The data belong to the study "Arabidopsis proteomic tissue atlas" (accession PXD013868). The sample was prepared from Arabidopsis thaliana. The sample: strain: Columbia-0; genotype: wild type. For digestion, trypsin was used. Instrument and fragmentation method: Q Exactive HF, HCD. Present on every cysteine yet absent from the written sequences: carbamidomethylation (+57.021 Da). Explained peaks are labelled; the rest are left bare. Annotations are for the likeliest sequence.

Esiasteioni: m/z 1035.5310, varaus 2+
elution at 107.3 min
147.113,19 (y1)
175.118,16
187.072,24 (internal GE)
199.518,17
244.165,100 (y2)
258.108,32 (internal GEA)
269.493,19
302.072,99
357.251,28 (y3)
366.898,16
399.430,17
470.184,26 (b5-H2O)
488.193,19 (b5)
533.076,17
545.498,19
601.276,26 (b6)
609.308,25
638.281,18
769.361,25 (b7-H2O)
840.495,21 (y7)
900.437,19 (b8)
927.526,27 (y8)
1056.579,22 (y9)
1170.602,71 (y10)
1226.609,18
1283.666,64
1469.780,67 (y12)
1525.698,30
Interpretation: ETGEALWLNESPTWVLPK
Posterior probability: 99%
PTMs: none | Elemental formula: C96H144N22O29 | Theoretical neutral mass: 2069.0470 Da | Mass error: +0.2 ppm | Matched intensity: 58% | Bonds covered: 9 of 17 | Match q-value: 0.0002 | Neutral mass: 2069.047 Da | Order not shown by the fragments: E1-A5, W7-L8, P12-V15